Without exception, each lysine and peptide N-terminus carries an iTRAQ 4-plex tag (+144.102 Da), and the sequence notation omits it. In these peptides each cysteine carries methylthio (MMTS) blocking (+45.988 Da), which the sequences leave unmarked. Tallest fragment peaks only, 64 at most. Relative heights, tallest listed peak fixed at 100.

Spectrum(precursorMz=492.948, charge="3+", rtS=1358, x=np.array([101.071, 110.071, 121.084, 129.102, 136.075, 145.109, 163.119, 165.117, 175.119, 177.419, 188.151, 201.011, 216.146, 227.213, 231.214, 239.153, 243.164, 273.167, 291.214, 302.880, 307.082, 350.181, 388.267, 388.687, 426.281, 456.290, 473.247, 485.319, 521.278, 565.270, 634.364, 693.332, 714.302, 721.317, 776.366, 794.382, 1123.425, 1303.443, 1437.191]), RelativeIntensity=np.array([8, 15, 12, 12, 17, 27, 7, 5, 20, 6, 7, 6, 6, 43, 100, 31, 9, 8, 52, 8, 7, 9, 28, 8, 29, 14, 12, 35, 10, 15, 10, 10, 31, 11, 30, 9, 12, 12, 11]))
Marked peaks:
101.071	Imm-Q
136.075	Imm-Y
145.109	tag ion
243.164	y3^2
273.167	b1
291.214	y1
388.267	y2
485.319	y3
565.270	b3
693.332	b4
776.366	b5-H2O
794.382	b5
Best match: QYEQTVVPPK (confidence 99%)
Mods: only the fixed ones
Elemental formula: C62[13C]6H109N15[15N]2O19
Calculated mass: 1475.8228 Da
Backbone bonds with an ion: 7 of 9
Precursor neutral mass: 1475.822 Da

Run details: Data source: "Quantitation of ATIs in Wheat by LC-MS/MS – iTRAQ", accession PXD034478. Organisms in this study: Triticum aestivum and Triticum turgidum subsp. durum. The sample: material: wholemeal flour (grain); extract: total extractable protein (50% 1-propanol, Tris-HCl, DTT), tryptic peptides; itraq mix: control cultivar (114, 116) and ATI-silenced line (115, 117). The proteins were cleaved with trypsin. The experiment used Q Exactive HF as its mass spectrometer.